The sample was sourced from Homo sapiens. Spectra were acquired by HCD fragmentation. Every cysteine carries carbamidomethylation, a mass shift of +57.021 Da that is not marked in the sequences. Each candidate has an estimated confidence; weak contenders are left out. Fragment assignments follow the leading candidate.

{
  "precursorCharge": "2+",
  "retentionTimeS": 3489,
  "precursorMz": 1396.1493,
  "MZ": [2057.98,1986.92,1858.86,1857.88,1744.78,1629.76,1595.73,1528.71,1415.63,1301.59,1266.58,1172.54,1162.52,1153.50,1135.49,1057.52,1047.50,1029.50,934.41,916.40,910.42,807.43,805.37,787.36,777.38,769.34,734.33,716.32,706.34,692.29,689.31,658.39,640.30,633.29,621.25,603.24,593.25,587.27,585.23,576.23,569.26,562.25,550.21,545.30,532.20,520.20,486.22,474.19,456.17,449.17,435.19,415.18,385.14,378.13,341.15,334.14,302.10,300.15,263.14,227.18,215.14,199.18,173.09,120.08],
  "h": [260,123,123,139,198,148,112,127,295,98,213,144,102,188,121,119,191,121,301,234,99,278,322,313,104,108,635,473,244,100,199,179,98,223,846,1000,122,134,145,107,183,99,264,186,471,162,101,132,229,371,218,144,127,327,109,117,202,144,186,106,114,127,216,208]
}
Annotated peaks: 263.14 [y2 +IM], 807.43 [y7], 1057.52 [y9 +SY], 1172.54 [y10 +D], 1301.59 [y11 +E], 1415.63 [y12 +N], 1528.71 [y13 +L], 1629.76 [y14 +T], 1744.78 [y15 +D], 1857.88 [y16 +L], 1986.92 [y17 +E], 2057.98 [y18 +A], 173.09 [b2 +TA], 435.19 [b4 +FD], 550.21 [b5 +D], 621.25 [b6 +A], 734.33 [b7 +I], 805.37 [b8 +A], 934.41 [b9 +E], 1047.50 [b10 +L], 1162.52 [b11 +D], 532.20 [b5-H2O], 603.24 [b6-H2O], 716.32 [b7-H2O], 787.36 [b8-H2O], 916.40 [b9-H2O], 593.25 [a6], 706.34 [a7], 777.38 [a8], 199.18 [int(LI-CO)], 215.14 [int(TL)], 227.18 [int(LI)], 300.15 [int(DAI)], 302.10 [int(DDA)], 334.14 [int(AFD)], 378.13 [int(FDD)], 415.18 [int(DDAI)], 449.17 [int(AFDD)], 120.08 [Imm-F]
Leading candidate: TAFDDAIAELDTLNEDSYKDSTLIM (0.99)
PTMs: none; Molecular formula: C120H187N27O47S; Calculated mass: 2790.2793 Da; Precursor error: +1.7 ppm; Intensity explained: 74%; Cleavages seen: 16 of 24; Protein: 14-3-3 protein gamma (YWHAG, P61981); Location: 199-223; Precursor neutral mass: 2790.284 Da; Order taken from the database: T1-A2, F3-D4, S17-Y18, K19-L23, I24-M25